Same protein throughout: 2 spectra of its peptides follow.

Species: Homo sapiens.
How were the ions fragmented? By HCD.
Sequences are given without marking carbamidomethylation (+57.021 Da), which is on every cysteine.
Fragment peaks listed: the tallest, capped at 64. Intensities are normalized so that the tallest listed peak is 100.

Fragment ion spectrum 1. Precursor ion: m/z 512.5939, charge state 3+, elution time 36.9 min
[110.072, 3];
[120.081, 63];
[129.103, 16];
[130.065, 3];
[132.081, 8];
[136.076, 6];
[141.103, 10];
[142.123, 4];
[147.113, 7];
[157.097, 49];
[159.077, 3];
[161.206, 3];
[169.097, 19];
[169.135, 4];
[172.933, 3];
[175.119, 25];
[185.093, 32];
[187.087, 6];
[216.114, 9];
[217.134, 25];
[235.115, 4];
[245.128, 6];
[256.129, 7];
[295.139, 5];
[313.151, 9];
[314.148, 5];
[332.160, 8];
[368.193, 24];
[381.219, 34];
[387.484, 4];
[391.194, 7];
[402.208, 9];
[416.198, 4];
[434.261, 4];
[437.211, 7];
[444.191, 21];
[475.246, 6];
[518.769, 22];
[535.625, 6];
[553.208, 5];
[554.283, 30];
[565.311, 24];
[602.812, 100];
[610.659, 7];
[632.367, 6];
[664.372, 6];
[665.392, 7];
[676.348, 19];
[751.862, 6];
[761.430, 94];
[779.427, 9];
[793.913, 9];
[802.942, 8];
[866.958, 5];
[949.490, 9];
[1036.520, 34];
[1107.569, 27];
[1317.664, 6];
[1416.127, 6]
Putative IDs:
#1 SPFPASGMPVKFDR (0.99)
Matched peaks:
[110.072, 3] ?;
[120.081, 63] immonium F;
[129.103, 16] ?;
[130.065, 3] ?;
[132.081, 8] ?;
[136.076, 6] ?;
[141.103, 10] internal-PA-CO;
[142.123, 4] ?;
[147.113, 7] ?;
[157.097, 49] a2;
[159.077, 3] internal-AS;
[161.206, 3] ?;
[169.097, 19] internal-PA;
[169.135, 4] ?;
[172.933, 3] ?;
[175.119, 25] y1;
[185.093, 32] b2;
[187.087, 6] ?;
[216.114, 9] ?;
[217.134, 25] internal-PF-CO;
[235.115, 4] ?;
[245.128, 6] internal-PF;
[256.129, 7] internal-PAS;
[295.139, 5] ?;
[313.151, 9] internal-PASG;
[314.148, 5] b3-H2O;
[332.160, 8] b3;
[368.193, 24] ?;
[381.219, 34] y6++;
[387.484, 4] ?;
[391.194, 7] internal-KFD;
[402.208, 9] y11+++;
[416.198, 4] ?;
[434.261, 4] ?;
[437.211, 7] y3;
[444.191, 21] internal-PASGM;
[475.246, 6] y8++;
[518.769, 22] y9++;
[535.625, 6] ?;
[553.208, 5] ?;
[554.283, 30] y10++;
[565.311, 24] y4;
[602.812, 100] y11++;
[610.659, 7] ?;
[632.367, 6] ?;
[664.372, 6] y5;
[665.392, 7] ?;
[676.348, 19] y12++;
[751.862, 6] ?;
[761.430, 94] y6;
[779.427, 9] ?;
[793.913, 9] ?;
[802.942, 8] ?;
[866.958, 5] ?;
[949.490, 9] y8;
[1036.520, 34] y9;
[1107.569, 27] y10;
[1317.664, 6] ?;
[1416.127, 6] ?

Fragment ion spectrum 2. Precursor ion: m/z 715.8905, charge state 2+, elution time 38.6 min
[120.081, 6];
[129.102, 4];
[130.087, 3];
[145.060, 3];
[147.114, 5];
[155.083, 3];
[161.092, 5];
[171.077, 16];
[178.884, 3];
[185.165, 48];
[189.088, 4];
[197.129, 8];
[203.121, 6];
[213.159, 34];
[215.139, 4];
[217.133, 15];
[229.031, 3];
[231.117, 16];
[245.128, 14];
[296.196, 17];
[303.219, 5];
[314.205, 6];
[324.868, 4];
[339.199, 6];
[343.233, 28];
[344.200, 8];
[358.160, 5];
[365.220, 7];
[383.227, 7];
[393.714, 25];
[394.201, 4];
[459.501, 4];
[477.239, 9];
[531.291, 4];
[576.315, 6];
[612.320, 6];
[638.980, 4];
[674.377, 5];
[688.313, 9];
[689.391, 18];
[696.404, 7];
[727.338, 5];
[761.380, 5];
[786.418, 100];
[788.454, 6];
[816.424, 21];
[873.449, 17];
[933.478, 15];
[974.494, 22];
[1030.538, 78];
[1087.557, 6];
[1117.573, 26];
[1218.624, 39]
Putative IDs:
#1 VLTSPFPASGMPVK (0.99)
Matched peaks:
[120.081, 6] immonium F;
[129.102, 4] y1-H2O;
[130.087, 3] y1-NH3;
[145.060, 3] internal-SG;
[147.114, 5] y1;
[155.083, 3] ?;
[161.092, 5] internal-TS-CO;
[171.077, 16] internal-TS-H2O;
[178.884, 3] ?;
[185.165, 48] a2;
[189.088, 4] internal-TS;
[197.129, 8] internal-PV;
[203.121, 6] ?;
[213.159, 34] b2;
[215.139, 4] internal-LT;
[217.133, 15] internal-PF-CO;
[229.031, 3] ?;
[231.117, 16] ?;
[245.128, 14] internal-PF;
[296.196, 17] b3-H2O;
[303.219, 5] ?;
[314.205, 6] b3;
[324.868, 4] ?;
[339.199, 6] ?;
[343.233, 28] y3;
[344.200, 8] ?;
[358.160, 5] ?;
[365.220, 7] ?;
[383.227, 7] b4-H2O;
[393.714, 25] y8++;
[394.201, 4] ?;
[459.501, 4] ?;
[477.239, 9] ?;
[531.291, 4] y5;
[576.315, 6] ?;
[612.320, 6] ?;
[638.980, 4] ?;
[674.377, 5] ?;
[688.313, 9] ?;
[689.391, 18] ?;
[696.404, 7] ?;
[727.338, 5] ?;
[761.380, 5] ?;
[786.418, 100] y8;
[788.454, 6] ?;
[816.424, 21] ?;
[873.449, 17] ?;
[933.478, 15] y9;
[974.494, 22] ?;
[1030.538, 78] y10;
[1087.557, 6] ?;
[1117.573, 26] y11;
[1218.624, 39] y12

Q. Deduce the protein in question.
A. Collagen alpha-2(VIII) chain (COL8A2, P25067).

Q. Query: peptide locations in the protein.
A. VLTSPFPASGMPVK (580-593), SPFPASGMPVKFDR (583-596).

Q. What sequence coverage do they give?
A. The peptides cover 17 of the 703 residues, i.e. 2%.